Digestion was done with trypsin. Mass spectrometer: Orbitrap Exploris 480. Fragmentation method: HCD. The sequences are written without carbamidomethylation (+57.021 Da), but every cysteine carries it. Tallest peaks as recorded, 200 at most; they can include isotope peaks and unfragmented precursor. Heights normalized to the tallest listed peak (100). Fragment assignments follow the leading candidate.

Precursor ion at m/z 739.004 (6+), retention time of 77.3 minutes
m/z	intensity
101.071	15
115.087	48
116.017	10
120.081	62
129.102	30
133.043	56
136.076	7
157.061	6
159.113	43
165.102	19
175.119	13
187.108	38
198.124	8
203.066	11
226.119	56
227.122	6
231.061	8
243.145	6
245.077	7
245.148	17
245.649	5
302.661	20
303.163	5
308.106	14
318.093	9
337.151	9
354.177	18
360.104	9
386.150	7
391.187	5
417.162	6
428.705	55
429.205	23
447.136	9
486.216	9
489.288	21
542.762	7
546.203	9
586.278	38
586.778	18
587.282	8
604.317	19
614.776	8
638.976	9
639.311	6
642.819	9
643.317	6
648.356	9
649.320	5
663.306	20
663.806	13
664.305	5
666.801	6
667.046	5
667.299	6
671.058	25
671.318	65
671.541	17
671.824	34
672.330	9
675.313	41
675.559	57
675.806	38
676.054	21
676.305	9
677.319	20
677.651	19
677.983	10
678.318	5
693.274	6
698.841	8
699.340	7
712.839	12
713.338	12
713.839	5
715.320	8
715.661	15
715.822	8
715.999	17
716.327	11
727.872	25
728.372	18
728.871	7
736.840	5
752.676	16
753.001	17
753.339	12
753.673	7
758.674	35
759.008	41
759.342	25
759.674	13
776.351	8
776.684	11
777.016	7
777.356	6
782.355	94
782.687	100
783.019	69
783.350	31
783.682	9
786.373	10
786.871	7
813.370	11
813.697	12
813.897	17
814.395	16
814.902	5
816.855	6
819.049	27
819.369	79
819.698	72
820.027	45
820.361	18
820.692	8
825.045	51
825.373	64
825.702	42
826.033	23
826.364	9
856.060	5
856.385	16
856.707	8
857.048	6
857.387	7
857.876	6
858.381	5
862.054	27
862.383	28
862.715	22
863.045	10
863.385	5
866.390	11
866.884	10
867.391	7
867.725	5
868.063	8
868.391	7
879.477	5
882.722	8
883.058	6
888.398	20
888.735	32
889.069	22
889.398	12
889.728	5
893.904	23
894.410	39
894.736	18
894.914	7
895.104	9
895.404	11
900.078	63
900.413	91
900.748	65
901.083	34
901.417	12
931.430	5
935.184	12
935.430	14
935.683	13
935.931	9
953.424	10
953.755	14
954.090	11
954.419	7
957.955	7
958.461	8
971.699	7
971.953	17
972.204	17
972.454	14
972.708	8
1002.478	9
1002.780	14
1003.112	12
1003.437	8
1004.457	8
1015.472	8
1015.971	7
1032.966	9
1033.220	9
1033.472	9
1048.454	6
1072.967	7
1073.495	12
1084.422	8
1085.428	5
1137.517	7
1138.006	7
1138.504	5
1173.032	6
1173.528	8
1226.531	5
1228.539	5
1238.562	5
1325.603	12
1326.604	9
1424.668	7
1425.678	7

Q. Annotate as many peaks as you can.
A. 175.119 y(1) +R, 489.288 y(4) +GTR, 245.148 y(4)^2+, 604.317 y(5) +D, 302.661 y(5)^2+, 428.705 y(7)^2+ +HD, 486.216 y(8)^2+ +D, 542.762 y(9)^2+ +I, 586.278 y(10)^2+ +S, 391.187 y(10)^3+, 642.819 y(11)^2+ +I, 727.872 y(13)^2+ +IG, 813.897 y(15)^2+ +GD, 893.904 y(16)^2+ +C, 957.955 y(17)^2+ +K, 638.976 y(17)^3+, 1015.472 y(18)^2+ +D, 677.319 y(18)^3+, 715.661 y(19)^3+ +D, 1137.517 y(20)^2+ +E, 758.674 y(20)^3+, 1173.032 y(21)^2+ +A, 782.355 y(21)^3+, 825.045 y(22)^3+ +Q, 900.078 y(24)^3+ +PQ, 953.424 y(25)^3+ +C, 187.108 b(2) +VS, 417.162 b(4) +DD, 546.203 b(5) +E, 693.274 b(6) +F, 1084.422 b(9) +NNY, 1325.603 b(11) +KL, 663.306 b(11)^2+, 1424.668 b(12) +V, 712.839 b(12)^2+, 786.373 b(13)^2+ +F, 866.390 b(14)^2+ +C, 1228.539 y(22)-NH3^2+, 857.876 b(14)-NH3^2+, 159.113 a(2), 198.124 int PQ-CO, 203.066 int SD, 226.119 int PQ, 231.061 int DD, 245.077 int DE, 308.106 int FC, 318.093 int SDD, 354.177 int PQQ, 360.104 int DDE, 386.150 int CPQ, 447.136 int SDDE, 101.071 immonium Q, 120.081 immonium F, 133.043 immonium C(cam), 136.076 immonium Y, 227.122 int PQ M+1, 245.649 y(4)^2+ M+1, 303.163 y(5)^2+ M+1, 429.205 y(7)^2+ M+1, 586.778 y(10)^2+ M+1, 587.282 y(10)^2+ M+2, 639.311 y(17)^3+ M+1, 643.317 y(11)^2+ M+1, 663.806 b(11)^2+ M+1, 664.305 b(11)^2+ M+2, 677.651 y(18)^3+ M+1, 677.983 y(18)^3+ M+2, 678.318 y(18)^3+ M+3, 713.338 b(12)^2+ M+1, 713.839 b(12)^2+ M+2, 715.999 y(19)^3+ M+1, 716.327 y(19)^3+ M+2, 728.372 y(13)^2+ M+1, 728.871 y(13)^2+ M+2, 759.008 y(20)^3+ M+1, 759.342 y(20)^3+ M+2, 759.674 y(20)^3+ M+3, 782.687 y(21)^3+ M+1, 783.019 y(21)^3+ M+2, 783.350 y(21)^3+ M+3, 786.871 b(13)^2+ M+1, 814.395 y(15)^2+ M+1, 814.902 y(15)^2+ M+2, 825.373 y(22)^3+ M+1, 825.702 y(22)^3+ M+2, 826.033 y(22)^3+ M+3, 858.381 b(14)-NH3^2+ M+1, 866.884 b(14)^2+ M+1, 867.391 b(14)^2+ M+2, 894.410 y(16)^2+ M+1, 894.914 y(16)^2+ M+2, 900.413 y(24)^3+ M+1, 900.748 y(24)^3+ M+2, 901.083 y(24)^3+ M+3, 953.755 y(25)^3+ M+1, 954.090 y(25)^3+ M+2, 954.419 y(25)^3+ M+3, 958.461 y(17)^2+ M+1, 1015.971 y(18)^2+ M+1, 1085.428 b(9) M+1, 1173.528 y(21)^2+ M+1, 1326.604 b(11) M+1, 1425.678 b(12) M+1

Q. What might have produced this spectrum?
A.
* VSDDEFNNYKLVFCPQQAEDDKCGDIGISIDHDDGTRR (prob. 99%)